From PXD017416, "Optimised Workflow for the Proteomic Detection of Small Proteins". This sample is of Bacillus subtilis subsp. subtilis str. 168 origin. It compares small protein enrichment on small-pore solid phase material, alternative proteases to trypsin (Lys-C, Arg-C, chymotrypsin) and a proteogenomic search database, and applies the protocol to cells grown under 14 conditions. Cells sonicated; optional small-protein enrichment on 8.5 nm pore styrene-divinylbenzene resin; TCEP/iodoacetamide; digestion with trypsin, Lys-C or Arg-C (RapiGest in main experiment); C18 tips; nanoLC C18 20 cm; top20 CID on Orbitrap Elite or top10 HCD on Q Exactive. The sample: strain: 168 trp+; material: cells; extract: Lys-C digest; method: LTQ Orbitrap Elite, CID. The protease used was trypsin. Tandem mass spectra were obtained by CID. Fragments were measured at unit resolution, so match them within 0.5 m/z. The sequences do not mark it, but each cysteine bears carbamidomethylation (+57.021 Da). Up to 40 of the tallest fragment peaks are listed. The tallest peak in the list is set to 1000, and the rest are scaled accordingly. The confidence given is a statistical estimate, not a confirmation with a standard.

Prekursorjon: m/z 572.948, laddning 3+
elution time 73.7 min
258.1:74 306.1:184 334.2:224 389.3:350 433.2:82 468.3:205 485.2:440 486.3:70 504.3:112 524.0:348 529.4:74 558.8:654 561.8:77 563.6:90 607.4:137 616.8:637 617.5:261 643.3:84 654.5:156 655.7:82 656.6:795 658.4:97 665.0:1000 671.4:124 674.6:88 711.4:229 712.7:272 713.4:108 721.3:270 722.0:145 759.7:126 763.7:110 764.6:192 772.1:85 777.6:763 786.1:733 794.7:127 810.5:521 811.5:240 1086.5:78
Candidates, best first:
1. [+43.0058]-RAVDADRAWEDLEK (likely, 80%)
Marked peaks: b11++ (665.0), b13++ (786.1), y10++ (616.8), b4 (485.2), y3 (389.3), y8++ (524.0), b12++ (721.3), b4-NH3 (468.3), b6-NH3 (654.5), b10++ (607.4), y13++ (759.7), b6 (671.4), y4 (504.3), y11++ (674.6), a6 (643.3), b6-NH3 isotope (655.7), y2-H2O (258.1)